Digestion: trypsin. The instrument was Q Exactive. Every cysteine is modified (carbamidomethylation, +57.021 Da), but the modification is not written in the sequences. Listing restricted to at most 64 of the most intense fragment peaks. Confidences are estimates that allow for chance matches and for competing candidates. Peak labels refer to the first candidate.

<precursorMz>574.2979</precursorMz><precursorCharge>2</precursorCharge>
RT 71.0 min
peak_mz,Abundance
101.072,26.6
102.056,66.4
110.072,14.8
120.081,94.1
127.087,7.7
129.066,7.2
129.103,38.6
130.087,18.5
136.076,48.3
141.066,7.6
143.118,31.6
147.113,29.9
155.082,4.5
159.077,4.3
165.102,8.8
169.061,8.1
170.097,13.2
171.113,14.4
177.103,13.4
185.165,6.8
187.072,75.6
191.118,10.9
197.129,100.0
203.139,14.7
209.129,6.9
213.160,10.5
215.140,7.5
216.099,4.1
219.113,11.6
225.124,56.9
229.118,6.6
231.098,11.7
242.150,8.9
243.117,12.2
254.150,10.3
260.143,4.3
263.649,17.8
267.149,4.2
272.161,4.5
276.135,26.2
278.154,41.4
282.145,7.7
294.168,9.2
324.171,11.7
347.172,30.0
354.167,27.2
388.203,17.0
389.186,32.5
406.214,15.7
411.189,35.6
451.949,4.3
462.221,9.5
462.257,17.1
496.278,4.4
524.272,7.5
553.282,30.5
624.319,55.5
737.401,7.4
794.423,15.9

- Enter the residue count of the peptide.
  It contains 10 residues.

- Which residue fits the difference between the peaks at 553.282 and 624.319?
  Taking the difference yields 71.037, in agreement with alanine (A), residue mass 71.037.

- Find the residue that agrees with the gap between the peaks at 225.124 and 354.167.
  A residue mass of 129.043, that of glutamate (E), matches the observed gap of 129.043.

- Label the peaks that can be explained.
  y1 +K 147.113
y2 +M 278.154
y3 +Q 406.214
y4 +F 553.282
y5 +A 624.319
y6 +L 737.401
y7 +G 794.423
b2 +(pyro)-QL 225.124
b3 +E 354.167
b4 +G 411.189
b5 +L 524.272
y1-18 129.103
y1-17 130.087
y2-18 260.143
y3-18 388.203
y3-17 389.186
a2 197.129
a5 496.278
internal-GL-28 143.118
internal-EG-28 159.077
internal-EG-18 169.061
internal-GL 171.113
internal-EG 187.072
internal-AF-28 191.118
internal-AF 219.113
internal-GLA 242.150
internal-FQ 276.135
internal-AFQ 347.172
Q immonium 101.072
E immonium 102.056
F immonium 120.081

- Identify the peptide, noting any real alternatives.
  1) (pyro)-QLEGLAFQMK, secure

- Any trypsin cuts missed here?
  None were missed.